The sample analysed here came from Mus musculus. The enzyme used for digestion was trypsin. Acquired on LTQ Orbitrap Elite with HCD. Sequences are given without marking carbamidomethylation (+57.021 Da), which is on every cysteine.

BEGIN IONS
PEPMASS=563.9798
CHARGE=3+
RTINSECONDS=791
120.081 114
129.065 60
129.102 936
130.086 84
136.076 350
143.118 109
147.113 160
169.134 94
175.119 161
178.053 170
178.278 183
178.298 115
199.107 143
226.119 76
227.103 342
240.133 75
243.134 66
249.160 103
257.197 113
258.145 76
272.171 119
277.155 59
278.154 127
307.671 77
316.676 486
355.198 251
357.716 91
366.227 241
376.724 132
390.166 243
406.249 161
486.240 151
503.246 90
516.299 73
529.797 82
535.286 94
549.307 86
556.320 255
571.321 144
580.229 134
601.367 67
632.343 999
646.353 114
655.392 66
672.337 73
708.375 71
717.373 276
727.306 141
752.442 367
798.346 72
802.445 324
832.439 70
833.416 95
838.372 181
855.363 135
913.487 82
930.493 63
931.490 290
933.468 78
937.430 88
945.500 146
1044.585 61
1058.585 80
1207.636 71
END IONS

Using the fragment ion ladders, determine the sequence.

The precursor ion at m/z 563.9798 carries charge 3+, so its neutral mass is 1688.918 Da.

y-ion ladder, read starting at the C-terminus, from H2O plus a proton (19.018):
y1 147.113: +128.095 = K
y2 278.154: +131.041 = M
y3 406.249: +128.095 = K
y4 535.286: +129.037 = E
y5 632.343: +97.057 = P
y7 802.445: +170.102 = tentatively A + V, or G + L/I, order unknown
y8 931.490: +129.045 = E
y9 1044.585: +113.095 = L/I
y10 1207.636: +163.051 = Y
From the final y ion to the whole peptide (MH+): 482.29 = an open gap

b ions: N-terminus first, starting mass one proton (1.007):
b2 257.197: +256.190 = maybe K + K
b(n) 646.353: +389.156 = an open gap
b(n) 945.500: +299.147 = tentatively L/I + W, order unknown
b(n) 1058.585: +113.085 = L/I

Across the two ladders, b 257.197 to the complement of y 1207.636: 226.10 = tentatively E + P, order unknown
Across the two ladders, b 945.500 to the complement of y 802.445: 57.01 = G

The steps fix [gap 256.190][gap 226.10]YLEGLPEKMK, where a mass stands for residues that they leave open. Each L may be isoleucine.

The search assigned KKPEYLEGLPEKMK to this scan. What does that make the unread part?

- KK: calculated 256.190, observed 256.190
- PE: calculated 226.095, observed 226.10
Peptide mass: 1688.917 Da (calculated).

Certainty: almost certain
Peak assignments:
632.343: y5+
129.102: b2++
316.676: y5++
136.076: imm(Y)
227.103: int PE
802.445: y7+
931.490: y8+
717.373: y12++
355.198: int KPE
390.166: int PEY
406.249: y3+
147.113: y1+
486.240: int PEKM
945.500: b8+
199.107: int PE-CO
278.154: y2+
646.353: b5+
257.197: b2+
249.160: int YL-CO
535.286: y4+
503.246: int PEYL
130.086: y1-NH3+
913.487: y8-H2O+
529.797: b9++
1058.585: b9+
307.671: y5-H2O++
258.145: int EK
240.133: int EK-H2O
708.375: y12-H2O++
1207.636: y10+
243.134: int LE
1044.585: y9+
277.155: int YL